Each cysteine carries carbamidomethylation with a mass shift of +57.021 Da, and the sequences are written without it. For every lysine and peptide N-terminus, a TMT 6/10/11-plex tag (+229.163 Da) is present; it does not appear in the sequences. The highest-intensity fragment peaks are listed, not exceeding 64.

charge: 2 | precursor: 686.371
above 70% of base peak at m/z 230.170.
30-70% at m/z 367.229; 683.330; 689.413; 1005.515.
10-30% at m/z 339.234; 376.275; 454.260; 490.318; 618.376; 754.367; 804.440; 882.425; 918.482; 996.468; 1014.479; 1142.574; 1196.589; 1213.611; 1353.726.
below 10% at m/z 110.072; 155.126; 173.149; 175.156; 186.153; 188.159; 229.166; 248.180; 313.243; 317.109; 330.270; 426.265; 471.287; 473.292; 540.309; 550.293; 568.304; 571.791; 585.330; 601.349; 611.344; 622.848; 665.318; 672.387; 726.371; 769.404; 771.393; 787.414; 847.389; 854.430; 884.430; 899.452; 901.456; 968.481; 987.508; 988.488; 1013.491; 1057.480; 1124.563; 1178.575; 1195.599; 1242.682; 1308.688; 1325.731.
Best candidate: HSNDAQNK
Estimated confidence: high, 99%
Other contenders: none
Modifications: only the fixed ones | Elemental formula: C51[13C]8H96N16[15N]2O19 | Monoisotopic mass: 1370.7308 Da | Share of listed intensity explained: 74% | Order not fixed by the main ion series: none
Explained peaks: Imm-H (110.072), cleaved tag (230.170), SND internal (317.109), a1 (339.234), b1 (367.229), y1 (376.275), a2 (426.265), b2 (454.260), y2-NH3 (473.292), y2 (490.318), a3 (540.309), b3-H2O (550.293), b3 (568.304), y3-NH3 (601.349), y3 (618.376), b4-H2O (665.318), y4-NH3 (672.387), b4 (683.330), y4 (689.413), a5 (726.371), b5 (754.367), y5-NH3 (787.414), y5 (804.440), a6 (854.430), b6 (882.425), y6-NH3 (901.456), y6 (918.482), y7-H2O (987.508), y7-NH3 (988.488), b7 (996.468), y7 (1005.515)

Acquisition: The sample under study is from Staphylococcus aureus. Sample conditions: tmt mix: ticagrelor doses and temperatures (2D thermal proteome profiling). Protease for the digest: trypsin. The instrument used was Q Exactive.